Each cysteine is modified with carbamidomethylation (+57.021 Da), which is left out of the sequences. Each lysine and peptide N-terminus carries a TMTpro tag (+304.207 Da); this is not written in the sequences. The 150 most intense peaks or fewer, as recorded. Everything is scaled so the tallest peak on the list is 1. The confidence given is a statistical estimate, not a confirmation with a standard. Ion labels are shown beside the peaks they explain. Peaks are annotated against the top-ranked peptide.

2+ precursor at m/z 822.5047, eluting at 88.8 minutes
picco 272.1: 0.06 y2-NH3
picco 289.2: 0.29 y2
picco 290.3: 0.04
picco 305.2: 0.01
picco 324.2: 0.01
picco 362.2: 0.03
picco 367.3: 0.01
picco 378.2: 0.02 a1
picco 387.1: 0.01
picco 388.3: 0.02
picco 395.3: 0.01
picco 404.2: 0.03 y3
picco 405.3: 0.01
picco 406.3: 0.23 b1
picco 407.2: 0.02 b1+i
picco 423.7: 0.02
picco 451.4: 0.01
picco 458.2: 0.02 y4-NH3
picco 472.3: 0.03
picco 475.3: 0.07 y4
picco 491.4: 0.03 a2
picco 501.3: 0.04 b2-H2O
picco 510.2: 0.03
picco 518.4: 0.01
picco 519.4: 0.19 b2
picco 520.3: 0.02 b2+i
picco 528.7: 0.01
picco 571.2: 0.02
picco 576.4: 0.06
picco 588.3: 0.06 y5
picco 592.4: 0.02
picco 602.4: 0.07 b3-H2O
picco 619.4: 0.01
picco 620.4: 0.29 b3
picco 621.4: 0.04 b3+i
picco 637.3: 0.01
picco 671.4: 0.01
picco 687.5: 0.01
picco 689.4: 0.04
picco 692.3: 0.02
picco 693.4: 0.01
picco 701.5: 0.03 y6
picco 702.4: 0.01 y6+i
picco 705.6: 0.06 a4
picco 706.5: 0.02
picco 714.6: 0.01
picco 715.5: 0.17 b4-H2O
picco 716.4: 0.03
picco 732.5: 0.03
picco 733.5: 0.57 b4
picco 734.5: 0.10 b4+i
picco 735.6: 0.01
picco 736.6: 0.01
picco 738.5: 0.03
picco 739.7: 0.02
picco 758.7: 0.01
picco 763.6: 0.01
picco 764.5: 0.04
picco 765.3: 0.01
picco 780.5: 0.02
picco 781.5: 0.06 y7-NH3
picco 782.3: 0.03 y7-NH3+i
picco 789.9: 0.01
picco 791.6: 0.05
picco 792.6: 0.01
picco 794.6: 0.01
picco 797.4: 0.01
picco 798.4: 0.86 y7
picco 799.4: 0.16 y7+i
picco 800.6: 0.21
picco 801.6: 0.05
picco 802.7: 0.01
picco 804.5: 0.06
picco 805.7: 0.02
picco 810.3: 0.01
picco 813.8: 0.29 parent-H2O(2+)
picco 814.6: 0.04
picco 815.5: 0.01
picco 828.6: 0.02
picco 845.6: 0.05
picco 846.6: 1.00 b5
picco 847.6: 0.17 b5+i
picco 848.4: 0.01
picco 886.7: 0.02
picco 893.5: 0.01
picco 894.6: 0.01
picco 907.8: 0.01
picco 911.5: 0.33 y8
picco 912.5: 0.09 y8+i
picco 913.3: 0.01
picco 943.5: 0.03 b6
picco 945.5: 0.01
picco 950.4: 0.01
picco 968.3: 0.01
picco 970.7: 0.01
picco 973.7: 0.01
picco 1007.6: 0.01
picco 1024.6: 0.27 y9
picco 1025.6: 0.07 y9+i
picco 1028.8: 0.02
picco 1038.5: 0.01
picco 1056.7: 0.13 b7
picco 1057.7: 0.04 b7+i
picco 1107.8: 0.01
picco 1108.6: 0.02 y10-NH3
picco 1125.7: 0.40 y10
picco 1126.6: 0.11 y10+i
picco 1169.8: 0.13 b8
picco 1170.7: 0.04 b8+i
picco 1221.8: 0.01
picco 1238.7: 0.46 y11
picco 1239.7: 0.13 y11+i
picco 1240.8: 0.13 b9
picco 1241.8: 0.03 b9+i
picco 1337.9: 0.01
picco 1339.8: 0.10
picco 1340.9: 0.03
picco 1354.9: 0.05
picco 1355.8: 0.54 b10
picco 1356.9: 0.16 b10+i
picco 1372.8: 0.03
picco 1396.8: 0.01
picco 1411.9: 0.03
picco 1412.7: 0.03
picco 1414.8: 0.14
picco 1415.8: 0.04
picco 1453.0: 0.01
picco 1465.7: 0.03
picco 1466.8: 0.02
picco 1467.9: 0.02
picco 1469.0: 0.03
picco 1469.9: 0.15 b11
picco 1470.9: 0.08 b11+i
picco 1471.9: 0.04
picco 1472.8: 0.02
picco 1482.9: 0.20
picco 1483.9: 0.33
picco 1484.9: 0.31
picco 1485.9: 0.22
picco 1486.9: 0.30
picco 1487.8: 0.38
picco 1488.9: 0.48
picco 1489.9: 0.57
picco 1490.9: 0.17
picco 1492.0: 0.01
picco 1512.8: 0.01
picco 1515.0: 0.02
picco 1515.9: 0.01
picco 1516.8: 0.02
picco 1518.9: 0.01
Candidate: TLTLLPLLAN(deam)NR
Reliability: probable, 90%
Not ruled out: TLTLLPLLANN(deam)R [outside chance, 5%]
Positional isomers that this scan does not fully resolve.
Modified residues: deamidation on N10
Chemical formula: C68[13C]7H131N17[15N]2O21
Theoretical neutral mass: 1642.9942 Da
Explained intensity: 61%
Backbone bonds with an ion: 11 of 11
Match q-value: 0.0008
Protein match: S-arrestin (SAG, P10523)
Protein positions: 281-292
Protein's organism: Homo sapiens

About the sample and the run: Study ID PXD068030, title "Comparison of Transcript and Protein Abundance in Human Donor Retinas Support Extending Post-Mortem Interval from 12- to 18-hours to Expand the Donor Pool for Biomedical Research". Sample: Homo sapiens. Sample conditions: material: retina (macular punch inferior to fovea); mixed in multiplex: post-mortem interval 12 h and 18 h, 7 donors; fraction: high pH fraction 33% acetonitrile. Cleavage enzyme: trypsin. Instrument and fragmentation method: Orbitrap Eclipse, CID. The fragment scans are low resolution (about ±0.5 m/z).